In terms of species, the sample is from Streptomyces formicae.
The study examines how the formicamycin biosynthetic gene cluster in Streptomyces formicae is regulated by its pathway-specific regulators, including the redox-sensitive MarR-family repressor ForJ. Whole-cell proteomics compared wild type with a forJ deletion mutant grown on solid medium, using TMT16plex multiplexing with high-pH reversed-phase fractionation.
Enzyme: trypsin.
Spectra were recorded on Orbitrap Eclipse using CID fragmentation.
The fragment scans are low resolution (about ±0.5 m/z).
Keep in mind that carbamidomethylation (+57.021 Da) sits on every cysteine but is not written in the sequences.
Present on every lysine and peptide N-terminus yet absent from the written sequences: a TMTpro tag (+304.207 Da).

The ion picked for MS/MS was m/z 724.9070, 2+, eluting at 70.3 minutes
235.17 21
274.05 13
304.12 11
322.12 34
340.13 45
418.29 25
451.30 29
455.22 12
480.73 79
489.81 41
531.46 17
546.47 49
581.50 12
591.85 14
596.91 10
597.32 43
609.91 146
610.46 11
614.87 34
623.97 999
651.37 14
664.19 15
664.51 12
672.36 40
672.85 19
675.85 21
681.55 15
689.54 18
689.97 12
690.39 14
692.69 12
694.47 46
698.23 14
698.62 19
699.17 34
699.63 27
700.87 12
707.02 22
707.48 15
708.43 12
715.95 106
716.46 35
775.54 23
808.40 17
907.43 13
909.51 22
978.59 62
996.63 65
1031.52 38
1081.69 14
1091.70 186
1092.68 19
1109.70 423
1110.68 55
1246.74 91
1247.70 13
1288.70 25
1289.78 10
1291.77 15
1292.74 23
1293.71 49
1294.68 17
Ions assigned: b8 2+ (623.97); b7 (1109.70); b7-H2O (1091.70); precursor-H2O 2+ (715.95); b8 (1246.74); b6 (996.63); b6-H2O (978.59); b7 isotope (1110.68); b3 (694.47); y3 (340.13); b9 2+ (672.36); y9 (1031.52); y3-H2O (322.12); b1 (418.29); b5 (909.51); b8 isotope (1247.70)
Possible identities:
1. LYLNTSIHPS (confidence 0.99)
Modified residues: only the fixed ones
Calculated mass: 1447.7996 Da
Precursor mass error: -0.1 ppm
Cleavages seen: 7 of 9
Protein: Uncharacterized protein (KY5_6403c, A0A291QI82)
Protein positions: 168-177
Taxon: Streptomyces formicae
Specificity: one end was not made by the enzyme